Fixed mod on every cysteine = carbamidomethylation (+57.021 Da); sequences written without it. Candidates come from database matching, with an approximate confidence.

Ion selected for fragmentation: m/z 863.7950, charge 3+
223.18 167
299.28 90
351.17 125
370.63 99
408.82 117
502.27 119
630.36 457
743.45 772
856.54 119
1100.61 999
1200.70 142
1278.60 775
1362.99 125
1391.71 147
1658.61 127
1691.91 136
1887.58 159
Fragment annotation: 630.36 (y5) | 743.45 (y6) | 856.54 (y7) | 1100.61 (y9)
Proposed peptide: SAGYLYHSLVDALVDELLNNVRK
Reliability: 0.60
Alternatives: something else, 0.40
Observed mass: 2588.363 Da

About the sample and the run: Source organism: Nitrososphaera viennensis EN76. Experimental condition: strain: EN76; material: cells; treatment: copper limitation (TETA chelator); time: 13 days; extract: TRIzol protein extract. Cleavage enzyme: trypsin. Data acquired on Q Exactive Plus. Charge deconvolution was applied to those fragments whose charge was readable.